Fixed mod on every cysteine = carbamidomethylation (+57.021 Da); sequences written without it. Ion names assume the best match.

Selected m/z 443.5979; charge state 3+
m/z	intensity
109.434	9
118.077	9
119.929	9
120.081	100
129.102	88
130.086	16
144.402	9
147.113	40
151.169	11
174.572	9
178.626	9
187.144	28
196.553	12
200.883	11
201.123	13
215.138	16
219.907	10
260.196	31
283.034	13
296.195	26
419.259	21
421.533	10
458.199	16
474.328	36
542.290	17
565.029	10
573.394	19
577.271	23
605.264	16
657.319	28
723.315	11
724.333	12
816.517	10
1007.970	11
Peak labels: 147.113 -> y1, 260.196 -> y2, 187.144 -> y3^2+, 474.328 -> y4, 573.394 -> y5, 542.290 -> b5, 657.319 -> b6, 129.102 -> y1-H2O, 130.086 -> y1-NH3
Best match: ANKLDDVVTIIK
Estimated confidence: confident, 99%
Mods: none
Elemental formula: C59H105N15O19
Calculated mass: 1327.7711 Da
Explained intensity: 43%
Bond coverage: 7 of 11
Taxon: Sparus aurata
Residues whose order the peaks leave open: A1-D5

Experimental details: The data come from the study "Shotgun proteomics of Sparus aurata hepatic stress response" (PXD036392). Sample origin: Sparus aurata. Sample details: material: liver; trial: overcrowding; time: 54 days. Protein cleavage by trypsin. The data come from Q Exactive.